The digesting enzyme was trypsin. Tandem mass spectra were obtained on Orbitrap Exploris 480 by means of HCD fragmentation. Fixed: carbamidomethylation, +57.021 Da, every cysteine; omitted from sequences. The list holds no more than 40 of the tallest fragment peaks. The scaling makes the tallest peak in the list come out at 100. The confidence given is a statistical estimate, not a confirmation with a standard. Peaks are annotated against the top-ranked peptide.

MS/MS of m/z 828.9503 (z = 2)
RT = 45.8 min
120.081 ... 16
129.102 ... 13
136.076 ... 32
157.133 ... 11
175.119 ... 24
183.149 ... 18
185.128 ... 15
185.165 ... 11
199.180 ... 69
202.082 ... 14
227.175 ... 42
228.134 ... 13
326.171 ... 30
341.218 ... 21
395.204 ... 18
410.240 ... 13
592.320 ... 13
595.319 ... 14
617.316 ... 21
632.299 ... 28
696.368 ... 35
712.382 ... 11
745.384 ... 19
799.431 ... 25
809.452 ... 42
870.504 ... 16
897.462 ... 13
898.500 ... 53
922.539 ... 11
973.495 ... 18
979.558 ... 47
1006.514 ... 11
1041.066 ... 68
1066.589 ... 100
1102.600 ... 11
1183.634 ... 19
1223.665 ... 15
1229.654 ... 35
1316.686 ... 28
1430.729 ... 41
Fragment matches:
175.119	y1+ +R
395.204	y3+ +GY
595.319	y5+ +TV
696.368	y6+ +T
809.452	y7+ +L
922.539	y8+ +L
979.558	y9+ +G
1066.589	y10+ +S
1229.654	y11+ +Y
1316.686	y12+ +S
1430.729	y13+ +N
227.175	b2+ +II
341.218	b3+ +N
410.240	b4-H2O+
199.180	a2+
202.082	NS internal
228.134	IN internal
136.076	immonium Y
Best match: IINSYSGLLTTVGYR
Assignment confidence: very strong, 99%
PTMs: none | Chemical formula: C75H121N19O23 | Precursor mass error: -1.3 ppm | Explained intensity: 57% | Observed mass: 1655.886 Da | Residues whose order the peaks leave open: T11-V12, G13-Y14